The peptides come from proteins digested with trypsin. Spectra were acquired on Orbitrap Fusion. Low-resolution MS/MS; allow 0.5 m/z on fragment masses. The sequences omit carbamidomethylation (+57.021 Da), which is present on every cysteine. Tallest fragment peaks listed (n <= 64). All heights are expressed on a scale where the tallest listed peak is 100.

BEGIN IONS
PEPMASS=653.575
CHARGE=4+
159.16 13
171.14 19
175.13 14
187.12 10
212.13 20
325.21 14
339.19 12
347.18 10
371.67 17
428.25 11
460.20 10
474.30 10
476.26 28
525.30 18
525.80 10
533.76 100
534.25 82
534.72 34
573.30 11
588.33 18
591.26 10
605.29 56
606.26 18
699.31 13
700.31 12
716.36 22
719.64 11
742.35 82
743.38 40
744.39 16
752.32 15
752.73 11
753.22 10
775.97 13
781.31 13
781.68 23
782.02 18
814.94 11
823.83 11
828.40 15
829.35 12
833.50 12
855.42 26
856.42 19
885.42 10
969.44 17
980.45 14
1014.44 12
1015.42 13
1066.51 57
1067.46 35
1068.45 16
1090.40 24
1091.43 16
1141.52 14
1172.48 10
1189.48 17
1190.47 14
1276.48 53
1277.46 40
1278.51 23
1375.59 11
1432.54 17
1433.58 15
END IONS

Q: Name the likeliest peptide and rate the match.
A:
- LGVSVMRPEGQEFDPNLHEAVMR: firm

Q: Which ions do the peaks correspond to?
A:
- 171.14: b2
- 175.13: y1
- 339.19: b4-18
- 371.67: y6^2
- 428.25: a5 or y7^2
- 476.26: y4
- 533.76: y9^2
- 591.26: y10^2 or y15^3
- 605.29: y5
- 606.26: y5 13C
- 716.36: b13^2
- 719.64: y18^3
- 742.35: y6
- 781.68: y20^3
- 833.50: y22^3
- 855.42: y7
- 969.44: y8 or b9
- 1066.51: y9
- 1067.46: y9 13C

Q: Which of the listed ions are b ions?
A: b2 and b13.

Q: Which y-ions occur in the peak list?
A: y1, y4, y5, y6, y7, y9, y18, y20 and y22.

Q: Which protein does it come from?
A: Protein GrpE (grpE, Q114R5), residues 169 to 191.

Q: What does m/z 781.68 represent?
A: The ion y20^3 gives the peak at m/z 781.68; it corresponds to the last 20 residues (SVMRPEGQEFDPNLHEAVMR), charge 3+.